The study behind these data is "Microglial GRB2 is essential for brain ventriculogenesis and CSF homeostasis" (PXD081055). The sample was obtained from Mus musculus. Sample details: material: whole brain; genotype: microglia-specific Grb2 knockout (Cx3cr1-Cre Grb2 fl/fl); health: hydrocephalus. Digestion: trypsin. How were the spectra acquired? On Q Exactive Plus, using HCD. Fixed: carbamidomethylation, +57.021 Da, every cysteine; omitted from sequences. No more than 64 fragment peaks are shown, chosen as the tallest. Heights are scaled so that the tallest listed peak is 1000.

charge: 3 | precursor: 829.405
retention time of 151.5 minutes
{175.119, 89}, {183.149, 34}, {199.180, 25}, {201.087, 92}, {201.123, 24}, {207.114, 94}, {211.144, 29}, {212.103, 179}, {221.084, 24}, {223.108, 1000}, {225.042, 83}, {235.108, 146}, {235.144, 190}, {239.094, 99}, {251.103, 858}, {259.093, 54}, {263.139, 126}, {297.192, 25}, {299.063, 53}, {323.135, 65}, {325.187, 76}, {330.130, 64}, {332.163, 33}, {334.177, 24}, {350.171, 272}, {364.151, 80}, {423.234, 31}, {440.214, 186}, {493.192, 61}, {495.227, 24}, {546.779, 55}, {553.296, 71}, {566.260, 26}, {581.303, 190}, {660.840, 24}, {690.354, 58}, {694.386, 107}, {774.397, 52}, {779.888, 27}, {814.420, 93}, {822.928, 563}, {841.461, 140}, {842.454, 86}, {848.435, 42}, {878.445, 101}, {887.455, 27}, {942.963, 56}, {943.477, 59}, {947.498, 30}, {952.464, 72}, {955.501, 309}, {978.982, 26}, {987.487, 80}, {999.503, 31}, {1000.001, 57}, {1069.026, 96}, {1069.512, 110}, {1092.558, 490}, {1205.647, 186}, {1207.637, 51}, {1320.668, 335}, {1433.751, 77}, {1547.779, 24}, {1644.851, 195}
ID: SYVYAEEPNIDIHNFLGTFTR
How sure: firm
Not ruled out: none close
Chemical formula: C114H164N28O35; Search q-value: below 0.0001; Protein: Probable phospholipid-transporting ATPase IIA (Atp9a, O70228); Protein positions: 221-241; Taxon: Mus musculus; Measured neutral mass: 2485.193 Da
Marked peaks: 175.119 -> y1; 423.234 -> y3; 581.303 -> y5; 694.386 -> y6; 841.461 -> y7; 955.501 -> y8; 1092.558 -> y9; 546.779 -> y9^2; 1205.647 -> y10; 1320.668 -> y11; 660.840 -> y11^2; 1433.751 -> y12; 1547.779 -> y13; 774.397 -> y13^2; 1644.851 -> y14; 822.928 -> y14^2; 887.455 -> y15^2; 987.487 -> y17^2; 1069.026 -> y18^2; 251.103 -> b2; 350.171 -> b3; 814.420 -> y14-NH3^2; 878.445 -> y15-H2O^2; 942.963 -> y16-H2O^2; 978.982 -> y17-NH3^2; 332.163 -> b3-H2O; 495.227 -> b4-H2O; 566.260 -> b5-H2O; 223.108 -> a2; 201.087 -> int. AE; 207.114 -> int. YA-CO; 212.103 -> int. PN; 235.108 -> int. YA; 235.144 -> int. YV-CO; 259.093 -> int. EE; 263.139 -> int. YV; 325.187 -> int. PNI; 330.130 -> int. AEE; 334.177 -> int. VYA; 364.151 -> int. YAE; 440.214 -> int. PNID; 493.192 -> int. YAEE; 553.296 -> int. PNIDI; 690.354 -> int. PNIDIH